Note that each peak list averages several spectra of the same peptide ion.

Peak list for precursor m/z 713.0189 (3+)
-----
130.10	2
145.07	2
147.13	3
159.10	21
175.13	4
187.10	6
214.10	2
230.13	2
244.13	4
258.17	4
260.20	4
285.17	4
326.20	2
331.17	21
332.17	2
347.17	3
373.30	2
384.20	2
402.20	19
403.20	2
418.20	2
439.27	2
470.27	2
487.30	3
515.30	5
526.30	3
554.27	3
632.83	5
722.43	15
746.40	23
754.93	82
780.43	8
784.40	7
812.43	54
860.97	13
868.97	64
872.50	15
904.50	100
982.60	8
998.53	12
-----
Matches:
* SGWAIDPFGHSPTM(+15.99)TYLLK 0.90
Modified residues: oxidation on M14
Share of listed intensity explained: 20%
Cleavages seen: 9 of 18
From protein: Alpha-mannosidase 2 (Man2a1, P28494)
Residues: 283-301
Assigned peaks:
-----
130.10	2 (unassigned)
145.07	2 (b2)
147.13	3 (y1)
159.10	21 (W immonium)
175.13	4 (unassigned)
187.10	6 (y3^2)
214.10	2 (unassigned)
230.13	2 (unassigned)
244.13	4 (unassigned)
258.17	4 (b5^2)
260.20	4 (y2)
285.17	4 (unassigned)
326.20	2 (unassigned)
331.17	21 (b3)
332.17	2 (unassigned)
347.17	3 (unassigned)
373.30	2 (y3)
384.20	2 (unassigned)
402.20	19 (b4)
403.20	2 (b4+i)
418.20	2 (unassigned)
439.27	2 (unassigned)
470.27	2 (unassigned)
487.30	3 (a5)
515.30	5 (b5)
526.30	3 (unassigned)
554.27	3 (unassigned)
632.83	5 (unassigned)
722.43	15 (unassigned)
746.40	23 (unassigned)
754.93	82 (unassigned)
780.43	8 (unassigned)
784.40	7 (y6)
812.43	54 (unassigned)
860.97	13 (unassigned)
868.97	64 (unassigned)
872.50	15 (unassigned)
904.50	100 (unassigned)
982.60	8 (y8)
998.53	12 (unassigned)
-----

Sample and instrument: The sample derives from Rattus norvegicus. Fragmentation used: CID. MS2 resolution: low (0.5 m/z tolerance).